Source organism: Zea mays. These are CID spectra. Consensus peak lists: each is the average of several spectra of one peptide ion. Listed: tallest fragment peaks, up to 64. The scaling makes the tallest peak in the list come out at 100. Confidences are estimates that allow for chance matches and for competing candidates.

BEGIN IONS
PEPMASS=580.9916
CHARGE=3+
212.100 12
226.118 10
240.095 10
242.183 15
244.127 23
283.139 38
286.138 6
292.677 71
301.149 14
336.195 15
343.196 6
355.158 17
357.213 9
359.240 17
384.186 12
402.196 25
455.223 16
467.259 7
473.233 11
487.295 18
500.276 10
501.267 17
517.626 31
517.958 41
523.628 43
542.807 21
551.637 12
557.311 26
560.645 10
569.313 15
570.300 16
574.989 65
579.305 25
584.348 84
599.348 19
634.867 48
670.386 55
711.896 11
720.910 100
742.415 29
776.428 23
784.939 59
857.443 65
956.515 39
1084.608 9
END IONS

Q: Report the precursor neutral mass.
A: Neutral mass = 3 × (m/z − 1.00728) = 1739.953 Da.

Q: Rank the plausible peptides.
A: ATQTAALKVDASPQLAR
Est. probability: 0.99
Lower-ranked matches: n/a

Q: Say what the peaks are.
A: 226.118: internal PQ, 242.183: internal LK, 244.127: internal TAA, 283.139: b3-18, 286.138: internal VDA, 292.677: y5^2, 301.149: b3, 336.195: y6^2, 343.196: internal KVD, 357.213: internal TAAL, 359.240: y3, 384.186: b4-18, 402.196: b4, 455.223: b5-18, 473.233: b5, 487.295: y4, 500.276: b10^2, 523.628: y15^3, 542.807: y10^2, 557.311: y16^3, 570.300: b12-18^2, 574.989: p-18^3, 579.305: b12^2, 584.348: y5, 599.348: y11^2, 634.867: y12^2, 670.386: y13^2, 711.896: y14-18^2, 720.910: y14^2, 742.415: y7, 776.428: y15-17^2, 784.939: y15^2, 857.443: y8, 956.515: y9, 1084.608: y10